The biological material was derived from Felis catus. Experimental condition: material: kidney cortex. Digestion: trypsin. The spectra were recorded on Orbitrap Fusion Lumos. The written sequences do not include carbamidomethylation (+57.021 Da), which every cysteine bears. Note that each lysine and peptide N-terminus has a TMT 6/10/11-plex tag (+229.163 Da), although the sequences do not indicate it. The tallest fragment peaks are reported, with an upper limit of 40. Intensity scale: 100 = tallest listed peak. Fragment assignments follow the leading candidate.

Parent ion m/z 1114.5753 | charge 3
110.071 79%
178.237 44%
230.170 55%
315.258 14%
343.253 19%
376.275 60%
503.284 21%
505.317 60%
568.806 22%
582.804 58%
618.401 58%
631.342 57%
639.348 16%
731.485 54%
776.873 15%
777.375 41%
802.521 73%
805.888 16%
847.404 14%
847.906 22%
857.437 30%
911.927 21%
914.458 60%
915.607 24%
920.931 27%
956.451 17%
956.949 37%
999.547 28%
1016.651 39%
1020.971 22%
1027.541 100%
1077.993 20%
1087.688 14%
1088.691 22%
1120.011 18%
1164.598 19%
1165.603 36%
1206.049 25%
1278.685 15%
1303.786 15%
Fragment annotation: 376.275 = y1 +K | 505.317 = y2 +E | 618.401 = y3 +L | 731.485 = y4 +L | 802.521 = y5 +A | 915.607 = y6 +L | 1016.651 = y7 +T | 1087.688 = y8 +A | 343.253 = b1 +L | 503.284 = b2 +C | 631.342 = b3 +Q | 857.437 = b5 +PE | 914.458 = b6 +G | 1027.541 = b7 +I | 1164.598 = b8 +H | 582.804 = b8(2+) | 639.348 = b9(2+) +I | 776.873 = b11(2+) +CD | 315.258 = a1 | 999.547 = a7 | 110.071 = imm. H | 230.170 = whole tag
Rank 1: LCQPEGIHICDGTEAENTATLALLEK
Posterior probability: 99%
Bond coverage: 17 of 25
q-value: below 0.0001
Protein: phosphoenolpyruvate carboxykinase (GTP) (PCK2, A0ABI7ZXR9)
Residues: 54-79
Order not shown by the fragments: P4-E5, C10-D11, G12-T18